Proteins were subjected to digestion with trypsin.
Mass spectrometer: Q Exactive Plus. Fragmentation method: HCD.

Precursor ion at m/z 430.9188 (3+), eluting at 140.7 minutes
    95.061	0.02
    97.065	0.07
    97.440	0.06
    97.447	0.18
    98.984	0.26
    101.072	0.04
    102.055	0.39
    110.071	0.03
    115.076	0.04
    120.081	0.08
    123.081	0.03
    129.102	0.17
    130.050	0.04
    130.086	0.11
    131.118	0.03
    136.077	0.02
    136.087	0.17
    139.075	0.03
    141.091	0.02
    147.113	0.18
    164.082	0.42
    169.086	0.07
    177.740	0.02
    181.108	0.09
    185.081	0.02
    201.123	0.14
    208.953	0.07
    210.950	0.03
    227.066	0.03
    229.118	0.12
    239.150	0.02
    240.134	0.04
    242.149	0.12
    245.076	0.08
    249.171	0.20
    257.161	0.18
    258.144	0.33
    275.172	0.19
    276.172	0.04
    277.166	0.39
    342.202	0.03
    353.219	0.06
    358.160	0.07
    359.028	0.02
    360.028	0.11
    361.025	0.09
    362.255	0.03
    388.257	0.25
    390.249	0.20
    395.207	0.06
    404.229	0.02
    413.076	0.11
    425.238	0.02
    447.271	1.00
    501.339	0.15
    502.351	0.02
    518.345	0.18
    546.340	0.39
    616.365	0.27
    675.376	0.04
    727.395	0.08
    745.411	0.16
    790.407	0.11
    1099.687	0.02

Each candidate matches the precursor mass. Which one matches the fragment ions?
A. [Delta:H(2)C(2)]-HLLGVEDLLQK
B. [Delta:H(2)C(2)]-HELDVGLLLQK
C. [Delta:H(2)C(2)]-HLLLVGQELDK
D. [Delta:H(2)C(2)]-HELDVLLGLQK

(A)
The b and y ion matches total 13 for A, 6 for B, 4 for C and 4 for D.

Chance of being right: 90%
Peaks accounted for: 101.072 imm Q, 102.055 imm E, 110.071 imm H, 129.102 y1-H2O, 130.086 y1-NH3, 136.087 a1, 147.113 y1, 164.082 b1, 201.123 int. VE-CO, 227.066 int. ED-H2O, 229.118 int. VE, 242.149 int. LQ, 245.076 int. ED, 249.171 a2, 257.161 y2-H2O, 258.144 y2-NH3, 275.172 y2, 277.166 b2, 342.202 int. DLL, 358.160 int. EDL, 362.255 a3, 388.257 y3, 390.249 b3, 425.238 precursor-NH3 3+, 447.271 b4, 501.339 y4, 518.345 a5, 546.340 b5, 616.365 y5, 675.376 b6, 727.395 y6-H2O, 745.411 y6, 790.407 b7